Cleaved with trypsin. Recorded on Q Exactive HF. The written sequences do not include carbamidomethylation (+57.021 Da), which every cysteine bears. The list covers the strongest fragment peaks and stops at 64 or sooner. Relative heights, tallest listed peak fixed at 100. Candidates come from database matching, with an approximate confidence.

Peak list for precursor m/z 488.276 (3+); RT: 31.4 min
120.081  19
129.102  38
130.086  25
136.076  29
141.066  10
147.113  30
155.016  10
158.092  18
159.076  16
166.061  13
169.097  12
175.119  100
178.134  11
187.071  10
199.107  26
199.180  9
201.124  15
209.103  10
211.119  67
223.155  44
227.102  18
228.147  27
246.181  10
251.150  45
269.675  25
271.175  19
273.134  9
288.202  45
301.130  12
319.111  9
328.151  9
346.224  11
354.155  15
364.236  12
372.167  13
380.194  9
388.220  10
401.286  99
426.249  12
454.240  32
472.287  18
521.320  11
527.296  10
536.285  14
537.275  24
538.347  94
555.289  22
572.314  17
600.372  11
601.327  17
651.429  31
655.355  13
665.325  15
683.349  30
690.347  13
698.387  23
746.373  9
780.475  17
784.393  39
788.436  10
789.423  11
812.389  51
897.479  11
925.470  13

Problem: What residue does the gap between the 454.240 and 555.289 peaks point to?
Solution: Gap 101.049: threonine (T), residue mass 101.048.

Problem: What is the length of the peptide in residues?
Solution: It has 12 residues.

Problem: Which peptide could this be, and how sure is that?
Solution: ARPETQELHILR [very strong]

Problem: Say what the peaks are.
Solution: y_1 (175.119), y_2 (288.202), y_3 (401.286), y_4 (538.347), y_4^2 (269.675), y_5 (651.429), y_6 (780.475), b_2 (228.147), b_4 (454.240), b_5 (555.289), b_6 (683.349), b_7 (812.389), b_8 (925.470), y_1-NH3 (158.092), y_2-NH3 (271.175), y_4-NH3 (521.320), b_2-NH3 (211.119), b_5-H2O (537.275), a_5 (527.296), a_6 (655.355), a_7 (784.393), a_8 (897.479), internal PE-CO (199.107), internal LH-CO (223.155), internal PE (227.102), internal LH (251.150), internal PET (328.151), internal LHI (364.236), internal ELH (380.194)

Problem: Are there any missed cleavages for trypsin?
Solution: No missed cleavages.

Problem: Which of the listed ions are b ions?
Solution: b2, b4, b5, b6, b7 and b8.

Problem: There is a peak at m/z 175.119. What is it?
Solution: The signal at m/z 175.119 corresponds to y_1, namely the last residue (R), charge 1+.

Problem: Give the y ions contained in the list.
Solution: y1, y2, y3, y4, y5 and y6.